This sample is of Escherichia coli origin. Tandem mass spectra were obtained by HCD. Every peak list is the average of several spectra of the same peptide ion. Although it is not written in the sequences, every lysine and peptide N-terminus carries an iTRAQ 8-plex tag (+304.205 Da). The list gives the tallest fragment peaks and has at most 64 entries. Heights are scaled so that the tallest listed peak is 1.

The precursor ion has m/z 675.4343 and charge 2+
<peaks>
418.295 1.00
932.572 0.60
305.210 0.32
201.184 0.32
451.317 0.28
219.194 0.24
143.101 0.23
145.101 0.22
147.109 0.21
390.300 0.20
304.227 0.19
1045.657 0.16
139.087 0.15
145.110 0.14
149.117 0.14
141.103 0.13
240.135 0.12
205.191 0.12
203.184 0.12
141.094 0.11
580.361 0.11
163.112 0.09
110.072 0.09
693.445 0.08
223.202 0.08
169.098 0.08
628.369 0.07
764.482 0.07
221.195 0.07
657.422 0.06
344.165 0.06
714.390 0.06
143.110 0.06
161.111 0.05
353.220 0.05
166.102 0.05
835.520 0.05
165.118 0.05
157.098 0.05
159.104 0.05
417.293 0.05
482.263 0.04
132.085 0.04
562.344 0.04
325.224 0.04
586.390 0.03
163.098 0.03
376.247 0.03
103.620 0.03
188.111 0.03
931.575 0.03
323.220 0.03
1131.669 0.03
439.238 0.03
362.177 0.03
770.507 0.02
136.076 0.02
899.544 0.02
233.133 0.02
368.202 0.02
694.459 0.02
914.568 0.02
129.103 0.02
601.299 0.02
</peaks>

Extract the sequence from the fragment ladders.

Neutral mass 1348.854 Da (precursor m/z 675.4343, 2+).

y ions in order from the C-terminus, measured from water plus a proton (19.018):
y1 451.317: +432.299 = K(+304.21)
y2 580.361: +129.044 = E
y3 693.445: +113.084 = L/I
y4 764.482: +71.037 = A
y5 835.520: +71.038 = A
y6 932.572: +97.052 = P
Remaining mass between the last y ion and MH+: 417.29 = L/I with the terminal +304.21

Reading from the N-terminal end, the b series starts at a proton (1.007):
b1 418.295: +417.288 = L/I with the terminal +304.21
b3 586.390: +168.095 = possibly A + P
b4 657.422: +71.032 = A
b5 770.507: +113.085 = L/I
b6 899.544: +129.037 = E
MH+ - H2O - last b ion: 432.31 = K(+304.21)

Peptide match LPAALEK; calc. mass 1348.854 Da. The steps do not tell L from I, so the letters chosen there are not shown by the ladders.

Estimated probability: 0.95
What each peak is: 451.32 y1+; 580.36 y2+; 693.45 y3+; 764.48 y4+; 835.52 y5+; 932.57 y6+; 418.30 b1+; 586.39 b3+; 657.42 b4+; 770.51 b5+; 899.54 b6+; 562.34 y2-H2O+; 914.57 y6-H2O+; 390.30 a1+; 240.14 internal-PAA; 353.22 internal-PAAL; 482.26 internal-PAALE; 305.21 whole tag; 694.46 y3+ iso1